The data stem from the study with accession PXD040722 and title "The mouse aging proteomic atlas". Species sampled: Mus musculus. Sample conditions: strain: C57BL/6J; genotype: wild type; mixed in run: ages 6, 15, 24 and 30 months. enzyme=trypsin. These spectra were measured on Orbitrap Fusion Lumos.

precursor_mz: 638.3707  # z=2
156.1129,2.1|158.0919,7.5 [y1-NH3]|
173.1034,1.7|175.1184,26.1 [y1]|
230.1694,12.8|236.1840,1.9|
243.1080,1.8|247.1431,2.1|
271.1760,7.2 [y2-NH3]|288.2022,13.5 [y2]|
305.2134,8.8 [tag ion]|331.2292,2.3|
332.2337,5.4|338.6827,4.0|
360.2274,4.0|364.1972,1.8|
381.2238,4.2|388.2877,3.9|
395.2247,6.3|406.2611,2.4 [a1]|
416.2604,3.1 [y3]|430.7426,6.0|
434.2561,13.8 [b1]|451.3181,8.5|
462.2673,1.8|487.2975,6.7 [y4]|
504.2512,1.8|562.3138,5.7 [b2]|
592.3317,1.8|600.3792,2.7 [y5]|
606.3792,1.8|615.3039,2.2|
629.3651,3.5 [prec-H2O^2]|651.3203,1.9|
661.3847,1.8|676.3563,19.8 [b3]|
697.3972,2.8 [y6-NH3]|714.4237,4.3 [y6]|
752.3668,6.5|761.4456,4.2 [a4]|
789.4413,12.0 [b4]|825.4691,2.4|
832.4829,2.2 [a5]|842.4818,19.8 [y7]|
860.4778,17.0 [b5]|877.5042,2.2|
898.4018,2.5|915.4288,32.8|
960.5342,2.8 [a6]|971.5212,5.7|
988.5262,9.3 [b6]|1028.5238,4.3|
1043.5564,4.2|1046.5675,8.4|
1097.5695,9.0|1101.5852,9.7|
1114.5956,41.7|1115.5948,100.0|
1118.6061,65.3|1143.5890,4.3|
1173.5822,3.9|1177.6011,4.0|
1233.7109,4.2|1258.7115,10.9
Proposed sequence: (tmtpro)-EQNLAQLR, 99%
PTMs: a TMTpro tag on the N-terminus; Chemical formula: C48[13C]7H95N15[15N]2O17; Mass error: +0.1 ppm; Backbone bonds with an ion: 7 of 7; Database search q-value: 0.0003; Protein: Medium-chain acyl-CoA ligase ACSF2, mitochondrial (Acsf2, Q8VCW8); Residues: 239-246; Organism: Mus musculus; Observed mass: 1274.727 Da